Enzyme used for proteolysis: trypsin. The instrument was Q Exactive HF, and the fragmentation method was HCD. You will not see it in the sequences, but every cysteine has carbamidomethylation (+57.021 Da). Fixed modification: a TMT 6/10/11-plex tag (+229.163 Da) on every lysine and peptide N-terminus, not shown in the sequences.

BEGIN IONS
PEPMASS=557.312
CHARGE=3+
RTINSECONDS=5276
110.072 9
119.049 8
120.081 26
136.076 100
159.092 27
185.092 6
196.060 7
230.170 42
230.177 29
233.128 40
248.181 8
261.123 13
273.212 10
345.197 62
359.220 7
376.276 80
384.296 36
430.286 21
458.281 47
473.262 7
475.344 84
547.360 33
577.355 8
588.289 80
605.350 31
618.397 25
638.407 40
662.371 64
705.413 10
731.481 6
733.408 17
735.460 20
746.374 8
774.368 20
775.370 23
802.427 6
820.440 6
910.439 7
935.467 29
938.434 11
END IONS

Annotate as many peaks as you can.
120.081 imm. F; 136.076 imm. Y; 230.170 intact tag; 233.128 internal PY-CO; 261.123 internal PY; 345.197 b1; 376.276 y1; 430.286 a2; 458.281 b2; 475.344 y2; 577.355 a3; 605.350 b3; 638.407 y3; 662.371 b4; 705.413 a5; 733.408 b5; 735.460 y4; 802.427 b6-H2O; 820.440 b6; 935.467 b7

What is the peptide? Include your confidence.
DIFGASDPYVK (0.99)

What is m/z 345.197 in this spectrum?
The peak at m/z 345.197 is the ion b1, which here means the first residue (D), charge 1+.

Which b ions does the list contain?
b1, b2, b3, b4, b5, b6 and b7.

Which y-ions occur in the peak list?
y1, y2, y3 and y4.

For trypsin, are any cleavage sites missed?
There are none.